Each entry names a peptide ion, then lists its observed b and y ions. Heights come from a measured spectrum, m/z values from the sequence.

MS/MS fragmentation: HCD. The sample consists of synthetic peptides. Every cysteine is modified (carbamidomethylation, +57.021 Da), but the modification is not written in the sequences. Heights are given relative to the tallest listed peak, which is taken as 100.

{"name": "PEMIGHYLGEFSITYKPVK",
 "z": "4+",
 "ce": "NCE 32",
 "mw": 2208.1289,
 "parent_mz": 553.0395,
 "ms2": [[735.440,100,"y6"],[343.234,86,"y3"],[564.263,69,"b10^2"],[227.103,42,"b2"],[147.113,34,"y1"],[634.392,34,"y5"],[333.157,32,"b6^2"],[665.308,30,"b6"],[414.689,25,"b7^2"],[637.797,25,"b11^2"],[368.224,23,"y6^2"],[471.329,23,"y4"],[634.848,20,"y11^2"],[681.313,20,"b12^2"],[471.227,18,"b4"],[848.524,18,"y7"],[935.556,18,"y8"],[1127.519,18,"b10"],[828.371,16,"b7"],[358.143,15,"b3"],[691.390,15,"y12^2"],[424.766,12,"y7^2"],[541.816,10,"y9^2"],[499.742,9,"b9^2"],[528.249,8,"b5"],[941.455,7,"b8"],[317.700,6,"y5^2"],[661.685,6,"y17^3"],[1082.625,6,"y9"],[468.282,5,"y8^2"],[772.922,5,"y13^2"],[1268.688,5,"y11"],[246.181,4,"y2"],[704.699,4,"y18^3"],[580.310,3,"y15^3"],[618.005,3,"y16^3"],[869.962,3,"y15^2"],[998.476,3,"b9"],[1274.587,3,"b11"],[606.337,2,"y10^2"],[788.379,2,"b14^2"],[841.451,2,"y14^2"],[926.504,2,"y16^2"],[1361.620,2,"b12"],[655.326,1,"b17^3"]]}

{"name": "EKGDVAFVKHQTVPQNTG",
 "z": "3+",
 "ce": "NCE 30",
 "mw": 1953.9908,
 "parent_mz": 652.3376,
 "ms2": [[720.386,100,"b13^2"],[516.241,93,"y5"],[177.087,51,"y2"],[832.941,38,"b15^2"],[889.963,31,"b16^2"],[291.130,15,"y3"],[600.299,13,"b6"],[670.852,13,"b12^2"],[615.310,12,"y6"],[768.912,12,"b14^2"],[849.434,12,"y16^2"],[620.328,9,"b11^2"],[747.367,9,"b7"],[846.436,9,"b8"],[430.193,8,"b4"],[529.262,7,"b5"],[555.289,7,"y10^2"],[556.298,7,"b10^2"],[258.145,6,"b2"],[315.166,5,"b3"],[1439.764,5,"b13"]]}

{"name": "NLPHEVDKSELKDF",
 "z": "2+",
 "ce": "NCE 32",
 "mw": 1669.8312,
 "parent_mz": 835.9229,
 "ms2": [[722.359,100,"y12^2"],[673.833,37,"y11^2"],[409.208,35,"y3"],[228.134,26,"b2"],[1209.600,23,"y10"],[1443.711,19,"y12"],[591.289,17,"b5"],[491.248,15,"y8^2"],[753.383,15,"b13^2"],[866.462,13,"y7"],[1080.557,13,"y9"],[1262.638,12,"b11"],[325.187,11,"b3"],[695.870,11,"b12^2"],[522.292,10,"y4"],[981.489,10,"y8"],[805.384,9,"b7"],[462.246,8,"b4"],[631.822,8,"b11^2"],[1346.659,8,"y11"],[690.357,7,"b6"],[1149.553,7,"b10"],[738.367,5,"y6"]]}

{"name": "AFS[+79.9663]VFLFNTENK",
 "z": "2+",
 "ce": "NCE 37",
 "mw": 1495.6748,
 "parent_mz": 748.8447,
 "ms2": [[752.357,100,"y6"],[1012.510,86,"y8"],[261.156,80,"y2"],[865.441,72,"y7"],[605.289,62,"y5"],[491.246,48,"y4"],[219.113,34,"b2"],[390.198,22,"y3"],[386.111,19,"b3"],[147.113,13,"y1"],[1111.578,10,"y9"]]}

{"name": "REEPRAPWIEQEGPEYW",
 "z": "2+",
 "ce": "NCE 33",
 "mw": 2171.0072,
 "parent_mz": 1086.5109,
 "ms2": [[415.194,100,"b3"],[902.934,78,"b15^2"],[761.376,72,"b12^2"],[1757.828,32,"y14"],[632.825,27,"b10^2"],[286.151,24,"b2"],[984.466,19,"b16^2"],[789.887,17,"b13^2"],[368.160,15,"y2"],[205.097,10,"y1"],[594.256,10,"y4"],[739.385,9,"b6"],[908.378,9,"y7"],[668.347,8,"b5"],[696.855,8,"b11^2"],[838.413,7,"b14^2"]]}

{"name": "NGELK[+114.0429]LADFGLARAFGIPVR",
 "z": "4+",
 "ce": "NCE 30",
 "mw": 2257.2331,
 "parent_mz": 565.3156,
 "ms2": [[578.851,100,"y11^2"],[709.899,95,"y13^2"],[652.385,66,"y12^2"],[745.417,58,"y14^2"],[653.383,36,"y17^3"],[801.959,28,"y15^2"],[301.114,17,"b3"],[493.798,17,"y9^2"],[550.340,16,"y10^2"],[371.240,15,"y3"],[172.072,12,"b2"],[615.688,12,"y16^3"],[175.119,7,"y1"],[186.124,7,"y3^2"],[656.336,6,"b5"],[769.420,6,"b6"],[414.198,5,"b4"],[715.404,5,"y19^3"],[955.484,5,"b8"],[541.346,4,"y5"],[923.028,4,"y16^2"],[458.280,2,"y8^2"],[551.780,2,"b9^2"],[759.451,2,"y7"]]}

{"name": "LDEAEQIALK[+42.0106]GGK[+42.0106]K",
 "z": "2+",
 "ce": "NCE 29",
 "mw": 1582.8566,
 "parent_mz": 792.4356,
 "ms2": [[785.488,100,"y7"],[431.261,63,"y4"],[601.367,48,"y5"],[898.572,48,"y8"],[229.118,38,"b2"],[714.451,38,"y6"],[1026.631,32,"y9"],[1155.673,27,"y10"],[358.161,22,"b3"],[429.198,20,"b4"],[686.299,17,"b6"],[147.113,12,"y1"],[374.240,12,"y3"],[1226.710,12,"y11"],[558.241,10,"b5"],[317.218,9,"y2"],[799.383,8,"b7"],[870.420,8,"b8"],[983.504,2,"b9"],[1153.610,2,"b10"]]}

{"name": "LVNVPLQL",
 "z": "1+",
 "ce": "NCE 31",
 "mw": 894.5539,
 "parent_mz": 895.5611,
 "ms2": [[470.297,100,"y4"],[327.203,96,"b3"],[260.160,42,"y2"],[213.160,19,"b2"],[426.271,15,"b4"],[569.366,8,"y5"],[373.245,5,"y3"],[764.466,5,"b7"],[523.324,3,"b5"],[636.408,3,"b6"]]}